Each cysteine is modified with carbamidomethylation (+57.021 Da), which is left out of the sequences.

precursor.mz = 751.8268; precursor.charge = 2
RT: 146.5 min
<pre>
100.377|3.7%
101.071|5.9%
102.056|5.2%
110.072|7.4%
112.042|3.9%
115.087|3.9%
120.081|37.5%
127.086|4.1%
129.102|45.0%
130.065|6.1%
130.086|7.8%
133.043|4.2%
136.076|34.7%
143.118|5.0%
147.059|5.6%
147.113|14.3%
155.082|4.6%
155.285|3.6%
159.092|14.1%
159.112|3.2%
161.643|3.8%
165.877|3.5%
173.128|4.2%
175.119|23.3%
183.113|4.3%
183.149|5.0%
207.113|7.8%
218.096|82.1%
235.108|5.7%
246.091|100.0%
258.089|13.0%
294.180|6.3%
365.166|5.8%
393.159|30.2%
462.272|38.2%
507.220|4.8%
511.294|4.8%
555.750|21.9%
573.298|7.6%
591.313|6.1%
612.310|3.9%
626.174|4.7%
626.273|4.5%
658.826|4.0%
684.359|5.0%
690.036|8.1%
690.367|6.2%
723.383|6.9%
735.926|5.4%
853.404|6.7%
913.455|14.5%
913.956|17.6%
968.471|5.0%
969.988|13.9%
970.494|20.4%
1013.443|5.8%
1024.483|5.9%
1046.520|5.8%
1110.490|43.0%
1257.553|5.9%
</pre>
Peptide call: (carb)-MAFPCFDEPAFK (high, 99%)
PTMs: carbamylation on the N-terminus | Mass error: +1.4 ppm | Matched intensity: 63% | Cleavages seen: 8 of 11 | Protein's organism: Homo sapiens
Fragment annotation: y1 at 147.113, y2 at 294.180, y4 at 462.272, y5 at 591.313, y7 at 853.404, y8 at 1013.443, y8^2+ at 507.220, y9 at 1110.490, y9^2+ at 555.750, y10 at 1257.553, b2 at 246.091, b3 at 393.159, y1-18 at 129.102, y1-17 at 130.086, y5-18 at 573.298, a1 at 147.059, a2 at 218.096, a3 at 365.166, int(PC) at 258.089, imm E at 102.056, imm F at 120.081, imm C(cam) at 133.043

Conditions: Material from Homo sapiens was analysed. Experimental condition: material: peripheral blood mononuclear cells; treatment: inflammatory stimulation plus dexamethasone; extract: cytoplasmic proteins. Proteolytic enzyme: trypsin. Ions fragmented via HCD.